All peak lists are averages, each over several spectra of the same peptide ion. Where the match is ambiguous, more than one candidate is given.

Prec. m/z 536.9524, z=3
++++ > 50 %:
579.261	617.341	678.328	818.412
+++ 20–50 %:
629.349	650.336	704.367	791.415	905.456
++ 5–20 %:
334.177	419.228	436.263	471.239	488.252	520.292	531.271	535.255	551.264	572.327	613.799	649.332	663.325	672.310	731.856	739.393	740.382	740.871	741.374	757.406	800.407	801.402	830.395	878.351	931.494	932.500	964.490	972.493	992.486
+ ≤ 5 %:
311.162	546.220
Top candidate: RVYC[Carbamidomethyl]VLNSPHVHK - confident
Modifications: carbamidomethylation on C4; Formula: C71H113N23O18S; Calculated mass: 1607.8355 Da; Share of listed intensity explained: 73%; Bonds covered: 10 of 12; Order taken from the database: R1-Y3
Fragment annotation: 678.328 = b5; 579.261 = b4; 818.412 = y7; 617.341 = y5; 791.415 = b6; 650.336 = a5; 704.367 = y6; 905.456 = b7; 801.402 = y7-NH3; 613.799 = b10++; 931.494 = y8; 531.271 = prec-NH3+++; 731.856 = b12++; 419.228 = b3; 334.177 = PHV internal; 800.407 = y7-H2O; 992.486 = b8; 964.490 = a8; 471.239 = PHVH internal; 551.264 = a4; 520.292 = y4; 663.325 = b11++

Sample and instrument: Sample source (organism): Zea mays. For these spectra the fragmentation method was CID.